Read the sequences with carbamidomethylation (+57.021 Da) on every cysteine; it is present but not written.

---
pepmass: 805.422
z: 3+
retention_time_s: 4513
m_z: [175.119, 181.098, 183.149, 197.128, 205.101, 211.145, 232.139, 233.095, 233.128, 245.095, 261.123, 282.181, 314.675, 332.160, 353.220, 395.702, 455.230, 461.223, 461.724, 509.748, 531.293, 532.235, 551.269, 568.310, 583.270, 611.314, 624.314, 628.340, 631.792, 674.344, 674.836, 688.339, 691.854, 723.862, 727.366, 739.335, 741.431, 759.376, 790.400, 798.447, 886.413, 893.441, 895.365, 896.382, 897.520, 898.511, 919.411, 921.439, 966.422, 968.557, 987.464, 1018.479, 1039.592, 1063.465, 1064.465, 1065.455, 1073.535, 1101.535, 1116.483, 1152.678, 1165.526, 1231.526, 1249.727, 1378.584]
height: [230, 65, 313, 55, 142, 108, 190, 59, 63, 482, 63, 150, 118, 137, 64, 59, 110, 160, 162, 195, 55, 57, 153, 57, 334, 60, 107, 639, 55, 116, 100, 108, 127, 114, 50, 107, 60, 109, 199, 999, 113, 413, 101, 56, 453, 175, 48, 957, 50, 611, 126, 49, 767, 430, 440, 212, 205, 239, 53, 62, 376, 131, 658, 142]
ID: not identified
Neutral mass: 2413.244 Da

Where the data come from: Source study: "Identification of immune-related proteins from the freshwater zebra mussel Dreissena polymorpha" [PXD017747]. In terms of species, the sample is from Dreissena polymorpha. Proteolysis: trypsin. Spectra from Q Exactive HF.